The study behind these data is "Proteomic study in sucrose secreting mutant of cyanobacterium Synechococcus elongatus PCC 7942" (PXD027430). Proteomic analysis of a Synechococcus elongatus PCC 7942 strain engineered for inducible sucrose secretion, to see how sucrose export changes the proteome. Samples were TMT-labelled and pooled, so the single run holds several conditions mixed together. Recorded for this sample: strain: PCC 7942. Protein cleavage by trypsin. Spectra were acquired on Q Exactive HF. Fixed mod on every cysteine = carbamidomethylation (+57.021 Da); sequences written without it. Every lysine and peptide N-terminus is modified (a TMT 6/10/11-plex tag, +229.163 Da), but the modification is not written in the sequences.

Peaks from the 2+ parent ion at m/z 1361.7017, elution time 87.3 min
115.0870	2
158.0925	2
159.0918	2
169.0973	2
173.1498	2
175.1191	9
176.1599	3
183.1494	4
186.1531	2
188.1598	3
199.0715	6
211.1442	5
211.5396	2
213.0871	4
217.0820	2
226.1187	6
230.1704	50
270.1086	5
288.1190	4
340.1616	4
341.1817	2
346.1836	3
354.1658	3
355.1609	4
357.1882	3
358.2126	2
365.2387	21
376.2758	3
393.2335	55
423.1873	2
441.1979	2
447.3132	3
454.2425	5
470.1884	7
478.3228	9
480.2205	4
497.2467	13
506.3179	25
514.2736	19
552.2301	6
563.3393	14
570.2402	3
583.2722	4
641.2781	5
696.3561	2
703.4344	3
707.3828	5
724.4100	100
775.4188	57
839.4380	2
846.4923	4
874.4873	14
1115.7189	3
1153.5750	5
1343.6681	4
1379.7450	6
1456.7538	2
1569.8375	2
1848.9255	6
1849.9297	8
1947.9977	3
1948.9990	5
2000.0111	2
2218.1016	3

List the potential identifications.
YIGPDVPQEDLIWQDPIPAGNR, probability 99%

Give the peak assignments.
{"158.0925": "y(1)-NH3", "159.0918": "imm. W", "169.0973": "internal PA", "175.1191": "y(1)", "183.1494": "internal PI-CO", "211.1442": "internal PI", "213.0871": "internal PD", "226.1187": "internal PQ", "230.1704": "tag ion", "270.1086": "internal GPD", "340.1616": "internal PAGN", "346.1836": "y(3)", "355.1609": "internal PQE", "365.2387": "a(1)", "393.2335": "b(1)", "470.1884": "internal PQED", "478.3228": "a(2)", "497.2467": "y(5)-NH3", "506.3179": "b(2)", "514.2736": "y(5)", "563.3393": "b(3)", "583.2722": "internal PQEDL", "696.3561": "internal PQEDLI", "707.3828": "y(7)-NH3", "724.4100": "y(7)", "775.4188": "b(5)", "839.4380": "y(8)", "846.4923": "a(6)", "874.4873": "b(6)", "1153.5750": "y(10)", "1343.6681": "b(10)", "1379.7450": "y(12)", "1456.7538": "b(11)", "1569.8375": "b(12)", "1848.9255": "y(16)", "1849.9297": "y(16) iso1", "1947.9977": "y(17)", "1948.9990": "y(17) iso1"}

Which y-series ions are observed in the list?
y1, y3, y5, y7, y8, y10, y12, y16 and y17.